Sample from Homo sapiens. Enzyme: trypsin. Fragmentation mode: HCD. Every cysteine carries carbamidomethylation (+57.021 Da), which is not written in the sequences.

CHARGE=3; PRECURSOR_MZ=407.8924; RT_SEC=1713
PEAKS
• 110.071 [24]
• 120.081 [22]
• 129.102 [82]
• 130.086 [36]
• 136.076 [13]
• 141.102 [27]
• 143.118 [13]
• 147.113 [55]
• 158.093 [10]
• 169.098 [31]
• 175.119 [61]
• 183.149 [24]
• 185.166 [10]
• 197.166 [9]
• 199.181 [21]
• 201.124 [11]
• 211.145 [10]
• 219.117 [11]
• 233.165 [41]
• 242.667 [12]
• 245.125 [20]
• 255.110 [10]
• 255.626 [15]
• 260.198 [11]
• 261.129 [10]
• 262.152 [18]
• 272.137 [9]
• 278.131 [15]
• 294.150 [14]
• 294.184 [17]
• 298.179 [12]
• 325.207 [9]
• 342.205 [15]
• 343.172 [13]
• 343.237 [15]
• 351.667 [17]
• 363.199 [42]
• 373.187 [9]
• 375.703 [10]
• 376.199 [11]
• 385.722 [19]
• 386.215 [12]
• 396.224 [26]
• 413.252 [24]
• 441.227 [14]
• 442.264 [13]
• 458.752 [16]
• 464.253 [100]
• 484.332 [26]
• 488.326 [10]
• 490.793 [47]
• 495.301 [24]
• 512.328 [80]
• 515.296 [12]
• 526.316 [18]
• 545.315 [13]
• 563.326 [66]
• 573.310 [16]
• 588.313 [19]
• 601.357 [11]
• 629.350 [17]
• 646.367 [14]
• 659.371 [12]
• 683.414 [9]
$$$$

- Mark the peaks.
  y4 (464.253), b5 (512.328), y1 (175.119), y3 (363.199), b3-H2O 2+ (141.102), b4-NH3 (396.224), b4 (413.252), b5-NH3 (495.301), y2-NH3 (245.125), y2 (262.152), y5-H2O (545.315), y1-NH3 (158.093)

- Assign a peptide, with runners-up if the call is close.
  KIGNVM(ox)VTTSR
Assignment confidence: almost certain, 99%

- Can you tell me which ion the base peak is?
  The m/z 464.253 peak is y4, meaning the last 4 residues (TTSR), charge 1+.